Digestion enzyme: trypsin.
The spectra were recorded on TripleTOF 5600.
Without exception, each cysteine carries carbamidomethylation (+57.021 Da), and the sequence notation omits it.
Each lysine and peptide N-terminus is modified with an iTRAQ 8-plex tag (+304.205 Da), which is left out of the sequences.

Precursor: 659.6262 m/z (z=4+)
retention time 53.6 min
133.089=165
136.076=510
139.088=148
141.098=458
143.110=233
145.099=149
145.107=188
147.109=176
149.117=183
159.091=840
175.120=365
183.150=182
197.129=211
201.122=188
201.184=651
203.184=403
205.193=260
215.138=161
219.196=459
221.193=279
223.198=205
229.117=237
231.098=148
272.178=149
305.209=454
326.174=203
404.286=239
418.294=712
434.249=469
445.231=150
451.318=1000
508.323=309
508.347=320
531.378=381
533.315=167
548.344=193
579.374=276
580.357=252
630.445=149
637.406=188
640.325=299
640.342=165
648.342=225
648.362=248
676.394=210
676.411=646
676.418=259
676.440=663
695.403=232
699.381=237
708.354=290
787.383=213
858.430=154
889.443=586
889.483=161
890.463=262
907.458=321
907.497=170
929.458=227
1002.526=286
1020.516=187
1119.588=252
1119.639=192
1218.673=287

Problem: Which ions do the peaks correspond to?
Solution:
y(1) +K	451.318
y(2) +G	508.347
y(3) +A	579.374
y(4) +P	676.440
b(1) +E	434.249
b(2) +V	533.315
b(3) +D	648.342
b(6) +TAS	907.458
b(8) +IV	1119.639
b(9) +V	1218.673
b(6)-H2O	889.443
b(7)-H2O	1002.526
W immonium	159.091
tag ion	305.209

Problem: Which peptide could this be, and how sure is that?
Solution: EVDTASIVVWLLTEVPAGK (strong)

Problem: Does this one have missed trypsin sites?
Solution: None were missed.

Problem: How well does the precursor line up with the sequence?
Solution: Taking 659.6346 as the calculated m/z, the error equals -12.8 ppm.